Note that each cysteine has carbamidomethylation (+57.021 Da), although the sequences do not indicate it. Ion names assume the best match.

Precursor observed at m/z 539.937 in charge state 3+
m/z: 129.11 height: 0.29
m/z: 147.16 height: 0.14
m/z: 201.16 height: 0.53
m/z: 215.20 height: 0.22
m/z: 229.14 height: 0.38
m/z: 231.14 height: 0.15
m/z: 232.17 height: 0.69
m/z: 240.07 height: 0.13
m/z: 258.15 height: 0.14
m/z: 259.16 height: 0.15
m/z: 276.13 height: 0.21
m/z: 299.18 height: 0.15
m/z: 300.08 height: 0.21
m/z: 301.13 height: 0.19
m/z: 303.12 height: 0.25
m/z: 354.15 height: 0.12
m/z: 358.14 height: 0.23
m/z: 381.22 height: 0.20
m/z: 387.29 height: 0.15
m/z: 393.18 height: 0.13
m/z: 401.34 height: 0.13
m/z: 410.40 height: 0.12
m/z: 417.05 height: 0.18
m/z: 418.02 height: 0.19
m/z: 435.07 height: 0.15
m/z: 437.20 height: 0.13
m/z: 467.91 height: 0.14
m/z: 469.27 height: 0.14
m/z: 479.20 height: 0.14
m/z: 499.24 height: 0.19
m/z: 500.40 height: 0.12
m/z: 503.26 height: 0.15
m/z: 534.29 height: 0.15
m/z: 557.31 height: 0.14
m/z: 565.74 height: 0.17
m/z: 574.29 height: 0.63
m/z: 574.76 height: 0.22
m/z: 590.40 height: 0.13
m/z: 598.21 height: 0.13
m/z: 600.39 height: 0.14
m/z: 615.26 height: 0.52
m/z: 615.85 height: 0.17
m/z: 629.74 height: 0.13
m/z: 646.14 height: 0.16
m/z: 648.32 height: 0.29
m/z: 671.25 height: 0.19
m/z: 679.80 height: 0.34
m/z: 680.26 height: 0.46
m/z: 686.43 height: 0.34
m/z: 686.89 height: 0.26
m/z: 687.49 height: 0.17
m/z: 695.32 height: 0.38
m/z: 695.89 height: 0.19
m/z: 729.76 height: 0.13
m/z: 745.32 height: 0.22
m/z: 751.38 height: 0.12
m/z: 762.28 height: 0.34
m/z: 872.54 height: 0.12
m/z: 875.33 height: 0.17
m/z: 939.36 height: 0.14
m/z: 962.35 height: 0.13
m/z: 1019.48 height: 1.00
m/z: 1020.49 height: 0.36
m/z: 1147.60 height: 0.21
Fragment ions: 147.16 = y1 +K, 276.13 = y2 +E, 534.29 = y4 +EE, 648.32 = y5 +N, 762.28 = y6 +N, 875.33 = y7 +L, 962.35 = y8 +S, 1019.48 = y9 +G, 1147.60 = y10 +K, 574.29 = y10²⁺, 695.32 = y12²⁺ +EL, 229.14 = b2 +VE, 358.14 = b3 +E, 129.11 = y1-H2O, 258.15 = y2-H2O, 259.16 = y2-NH3, 745.32 = y6-NH3, 686.43 = y12-H2O²⁺, 201.16 = a2, 1020.49 = y9 iso1
Plausible peptides: {"VEELKGSLNNEEEK": "99%"}
Calculated mass: 1616.7893 Da | Share of listed intensity explained: 43% | Backbone bonds with an ion: 11 of 13 | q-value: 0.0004 | Protein match: Chaperonin GroEL 1 (groEL1, Q119S1) | Order not fixed by the main ion series: V1-E2

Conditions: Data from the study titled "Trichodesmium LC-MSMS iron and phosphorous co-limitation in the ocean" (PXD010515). The sample was sourced from Trichodesmium erythraeum IMS101. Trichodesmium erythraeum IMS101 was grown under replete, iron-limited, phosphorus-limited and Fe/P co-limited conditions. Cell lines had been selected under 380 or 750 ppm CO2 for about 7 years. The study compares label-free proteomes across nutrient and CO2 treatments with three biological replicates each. Sample conditions: strain: IMS101. Digestion protease: trypsin. Which instrument? Orbitrap Fusion. Fragment tolerance: 0.5 m/z.